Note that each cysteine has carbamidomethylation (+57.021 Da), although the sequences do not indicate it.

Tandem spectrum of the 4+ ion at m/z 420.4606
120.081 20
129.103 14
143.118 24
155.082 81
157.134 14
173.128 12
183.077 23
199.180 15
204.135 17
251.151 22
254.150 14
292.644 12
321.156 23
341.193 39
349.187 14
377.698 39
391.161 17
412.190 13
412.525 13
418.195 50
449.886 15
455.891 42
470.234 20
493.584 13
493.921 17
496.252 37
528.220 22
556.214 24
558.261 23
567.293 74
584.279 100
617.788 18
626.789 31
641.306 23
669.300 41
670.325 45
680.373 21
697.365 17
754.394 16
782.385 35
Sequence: EALLHTD(-h2o)GYINEHGK 60%; else EALLHT(-h2o)DGYINEHGK 25%
From protein: 5'-3' exoribonuclease 1 (XRN1, P22147)
Species: Saccharomyces cerevisiae
Peak assignments for the first candidate: 584.279 y(5)+ | 418.195 y(11)+++ | 455.891 y(12)+++ | 341.193 y(3)+ | 626.789 y(11)++ | 558.261 y(10)++ | 183.077 b(2)-H2O+ | 470.234 y(4)+ | 617.788 y(11)-H2O++ | 493.921 y(13)+++ 13C | 204.135 y(2)+ | 697.365 y(6)+ | 129.103 y(1)-H2O+ | 349.187 y(6)++ | 493.584 y(13)+++ | 292.644 y(5)++

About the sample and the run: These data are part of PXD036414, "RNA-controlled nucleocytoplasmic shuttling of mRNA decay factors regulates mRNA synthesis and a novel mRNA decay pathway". The material is from Saccharomyces cerevisiae. Conditions of this sample: treatment: anti-FLAG pull-down (bait Xrn1-FLAG); extract: SDS-PAGE in-gel tryptic digest. The protease used was trypsin. Peptides were fragmented with HCD and the spectra were recorded on Q Exactive.